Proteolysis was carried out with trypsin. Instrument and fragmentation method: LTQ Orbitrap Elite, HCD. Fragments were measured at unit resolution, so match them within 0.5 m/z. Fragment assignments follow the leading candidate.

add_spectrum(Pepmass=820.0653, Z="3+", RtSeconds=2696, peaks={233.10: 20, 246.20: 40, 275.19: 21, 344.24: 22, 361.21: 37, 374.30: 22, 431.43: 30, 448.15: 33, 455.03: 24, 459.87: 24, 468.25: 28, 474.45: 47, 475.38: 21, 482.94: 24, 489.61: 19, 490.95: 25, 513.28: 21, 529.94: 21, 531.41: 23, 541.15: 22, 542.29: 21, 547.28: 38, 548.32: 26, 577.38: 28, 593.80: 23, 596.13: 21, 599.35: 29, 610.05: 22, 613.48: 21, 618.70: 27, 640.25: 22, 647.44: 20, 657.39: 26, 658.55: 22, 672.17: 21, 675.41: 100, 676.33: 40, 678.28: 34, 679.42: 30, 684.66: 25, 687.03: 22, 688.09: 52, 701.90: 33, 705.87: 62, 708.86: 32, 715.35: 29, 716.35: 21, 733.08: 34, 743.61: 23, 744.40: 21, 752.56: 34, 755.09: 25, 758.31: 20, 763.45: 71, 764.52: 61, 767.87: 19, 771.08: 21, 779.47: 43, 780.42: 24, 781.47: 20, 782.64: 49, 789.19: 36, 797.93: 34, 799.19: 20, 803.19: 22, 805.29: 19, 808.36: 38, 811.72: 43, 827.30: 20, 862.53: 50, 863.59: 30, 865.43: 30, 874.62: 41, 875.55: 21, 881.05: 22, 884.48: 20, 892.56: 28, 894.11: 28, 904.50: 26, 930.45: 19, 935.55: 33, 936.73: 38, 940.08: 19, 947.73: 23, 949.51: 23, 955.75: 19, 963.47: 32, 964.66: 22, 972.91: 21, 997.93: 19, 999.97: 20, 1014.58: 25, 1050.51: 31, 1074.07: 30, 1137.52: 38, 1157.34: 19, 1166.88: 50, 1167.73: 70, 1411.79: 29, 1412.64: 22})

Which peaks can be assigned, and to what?
m/z 246.20: y(2) +VK
m/z 361.21: y(3) +D
m/z 474.45: y(4) +I
m/z 763.45: y(7) +GTM
m/z 862.53: y(8) +V
m/z 963.47: y(9) +T
m/z 1050.51: y(10) +S
m/z 1137.52: y(11) +S
m/z 705.87: y(14) 2+ +GES
m/z 892.56: y(17) 2+ +PYI
m/z 448.15: b(5)
m/z 547.28: b(6) +V
m/z 675.41: b(7) +Q
m/z 935.55: b(9) +PY
m/z 799.19: b(16) 2+
m/z 344.24: y(3)-NH3
m/z 475.38: y(4) M+1
m/z 676.33: b(7) M+1
m/z 863.59: y(8) M+1
m/z 964.66: y(9) M+1

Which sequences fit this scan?
AASM[Oxidation]AVQPYIGESSSTVGTMIDVK
Probability: 0.99

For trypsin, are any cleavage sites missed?
Missed sites: 0.